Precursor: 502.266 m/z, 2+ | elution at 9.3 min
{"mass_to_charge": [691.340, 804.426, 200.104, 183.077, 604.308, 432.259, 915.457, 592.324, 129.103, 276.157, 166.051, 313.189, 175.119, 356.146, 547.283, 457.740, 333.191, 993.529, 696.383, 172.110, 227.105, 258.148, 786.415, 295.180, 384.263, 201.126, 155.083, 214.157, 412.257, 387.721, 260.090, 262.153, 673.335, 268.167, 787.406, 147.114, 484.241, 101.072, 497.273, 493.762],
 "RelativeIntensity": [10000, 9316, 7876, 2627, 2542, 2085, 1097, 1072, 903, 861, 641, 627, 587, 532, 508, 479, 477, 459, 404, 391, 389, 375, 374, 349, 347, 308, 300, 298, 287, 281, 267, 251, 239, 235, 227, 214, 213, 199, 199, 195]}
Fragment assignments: 175.119 -> y(1), 262.153 -> y(2), 333.191 -> y(3), 432.259 -> y(4), 547.283 -> y(5), 604.308 -> y(6), 691.340 -> y(7), 804.426 -> y(8), 200.104 -> b(2), 313.189 -> b(3), 673.335 -> y(7)-H2O, 786.415 -> y(8)-H2O, 787.406 -> y(8)-NH3, 915.457 -> y(9)-NH3, 457.740 -> y(9)-H2O^2, 183.077 -> b(2)-NH3, 295.180 -> b(3)-H2O, 172.110 -> a(2), 201.126 -> IS internal, 258.148 -> ISG internal, 260.090 -> SGD internal, 101.072 -> imm Q
Best hit: AQISGDVASR, probability 99%
Calculated monoisotopic mass: 1002.5094 Da; Matched intensity: 84%; Measured neutral mass: 1002.517 Da

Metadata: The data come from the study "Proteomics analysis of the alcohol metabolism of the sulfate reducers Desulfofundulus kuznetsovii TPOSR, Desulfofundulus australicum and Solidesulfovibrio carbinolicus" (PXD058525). The sample: material: cells; genotype: wild type; treatment: electron donor: ethanol; dose: 20 mM; medium: sulfate basal medium with cobalt and vitamin B12; time: mid-exponential phase. Digestion was done with trypsin. Fragmentation was carried out by HCD, with Orbitrap Exploris 480 as the instrument.